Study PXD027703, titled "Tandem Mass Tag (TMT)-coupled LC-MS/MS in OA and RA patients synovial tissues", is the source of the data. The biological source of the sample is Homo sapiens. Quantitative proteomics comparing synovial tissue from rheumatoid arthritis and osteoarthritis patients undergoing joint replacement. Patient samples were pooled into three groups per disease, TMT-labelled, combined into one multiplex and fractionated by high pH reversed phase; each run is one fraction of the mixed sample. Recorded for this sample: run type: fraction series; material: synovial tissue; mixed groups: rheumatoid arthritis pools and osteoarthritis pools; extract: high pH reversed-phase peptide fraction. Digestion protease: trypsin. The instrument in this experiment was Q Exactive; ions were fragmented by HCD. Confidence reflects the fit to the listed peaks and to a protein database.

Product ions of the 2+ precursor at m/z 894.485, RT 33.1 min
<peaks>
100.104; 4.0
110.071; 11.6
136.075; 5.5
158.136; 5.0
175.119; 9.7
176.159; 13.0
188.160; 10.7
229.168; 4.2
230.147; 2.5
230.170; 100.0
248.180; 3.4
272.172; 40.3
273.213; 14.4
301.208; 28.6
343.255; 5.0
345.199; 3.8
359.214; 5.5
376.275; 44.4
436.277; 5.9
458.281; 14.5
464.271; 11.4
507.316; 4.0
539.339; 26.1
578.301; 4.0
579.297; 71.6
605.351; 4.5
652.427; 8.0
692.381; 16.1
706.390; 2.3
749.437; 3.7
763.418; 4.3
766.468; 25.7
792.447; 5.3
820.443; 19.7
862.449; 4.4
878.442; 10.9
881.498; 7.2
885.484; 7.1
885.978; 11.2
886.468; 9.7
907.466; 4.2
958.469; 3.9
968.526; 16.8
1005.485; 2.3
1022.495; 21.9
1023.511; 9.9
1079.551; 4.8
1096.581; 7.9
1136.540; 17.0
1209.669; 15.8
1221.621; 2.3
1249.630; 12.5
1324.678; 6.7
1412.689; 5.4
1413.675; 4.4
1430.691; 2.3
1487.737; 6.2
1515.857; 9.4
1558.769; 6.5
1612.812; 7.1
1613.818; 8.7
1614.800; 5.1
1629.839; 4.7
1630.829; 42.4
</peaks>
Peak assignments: y1+ +K(tmt) = 376.275 | y2+ +Y = 539.339 | y3+ +L = 652.427 | y4+ +N = 766.468 | y5+ +D = 881.498 | y6+ +S = 968.526 | y7+ +Q = 1096.581 | y8+ +L = 1209.669 | y9+ +D = 1324.678 | b1+ +(tmt)-A = 301.208 | b2+ +Y = 464.271 | b3+ +D = 579.297 | b4+ +L = 692.381 | b5+ +Q = 820.443 | b6+ +S = 907.466 | b7+ +D = 1022.495 | b8+ +N = 1136.540 | b9+ +L = 1249.630 | b10+ +Y = 1412.689 | y4-NH3+ = 749.437 | y7-NH3+ = 1079.551 | b7-NH3+ = 1005.485 | a1+ = 273.213 | a2+ = 436.277 | a5+ = 792.447 | prec-H2O++ = 885.484 | prec-NH3++ = 885.978 | Y immonium = 136.075 | intact tag = 230.170
Peptide: (tmt)-AYDLQSDNLYK(tmt) - 0.50 / (tmt)-AYDLQSDNIYK(tmt) - 0.50
These differ only by I and L, which have the same mass.